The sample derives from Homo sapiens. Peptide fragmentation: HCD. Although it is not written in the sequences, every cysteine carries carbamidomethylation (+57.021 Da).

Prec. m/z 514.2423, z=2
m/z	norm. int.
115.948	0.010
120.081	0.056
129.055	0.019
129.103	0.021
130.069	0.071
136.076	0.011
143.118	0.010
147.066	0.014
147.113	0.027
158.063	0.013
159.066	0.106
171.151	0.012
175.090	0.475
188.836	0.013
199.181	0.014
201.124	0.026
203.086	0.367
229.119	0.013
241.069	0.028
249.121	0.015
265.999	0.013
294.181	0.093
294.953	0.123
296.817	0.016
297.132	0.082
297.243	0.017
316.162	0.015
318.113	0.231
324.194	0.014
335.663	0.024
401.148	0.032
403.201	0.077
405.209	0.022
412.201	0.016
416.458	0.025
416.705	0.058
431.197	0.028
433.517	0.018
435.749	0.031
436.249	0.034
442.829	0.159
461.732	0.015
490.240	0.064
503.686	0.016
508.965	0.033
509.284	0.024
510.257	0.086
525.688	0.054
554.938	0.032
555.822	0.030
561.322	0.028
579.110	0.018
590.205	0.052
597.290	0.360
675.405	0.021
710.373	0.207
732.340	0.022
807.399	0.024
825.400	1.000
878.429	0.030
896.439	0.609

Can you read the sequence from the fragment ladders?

Converting the precursor at m/z 514.2423 (2+) to neutral mass gives 1026.470 Da.

y ladder, read from the C-terminal end, beginning with water plus a proton (19.018):
y1 147.113: +128.095 = K
y2 294.181: +147.068 = F
y4 510.257: +216.076 = a gap that fits D + T, or E + S (order open)
y5 597.290: +87.033 = S
y6 710.373: +113.083 = L/I
y7 825.400: +115.027 = D
y8 896.439: +71.039 = A
Gap between the last y ion and the whole peptide (MH+): 131.04 = M

Reading the b ions from the N-terminus, with a proton (1.007) as the start:
b2 203.086: +202.079 = a gap that fits A + M, or D + S, or T + T (order open)
b3 318.113: +115.027 = D
b4 431.197: +113.084 = L/I

Partial sequence: MADLS<gap 216.076>FK. L is written for L/I.

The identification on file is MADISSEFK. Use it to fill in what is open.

216.076 Da is SE, whose residues add up to 216.075.
Total: 1026.469 Da calculated, 1026.470 Da from the precursor.

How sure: high, 99%
Labelled peaks:
- 120.081: imm(F)
- 129.103: y1-H2O
- 147.113: y1
- 175.090: a2
- 201.124: internal-IS
- 203.086: b2
- 229.119: internal-DI
- 294.181: y2
- 318.113: b3
- 403.201: a4
- 431.197: b4
- 510.257: y4
- 597.290: y5
- 710.373: y6
- 825.400: y7
- 878.429: y8-H2O
- 896.439: y8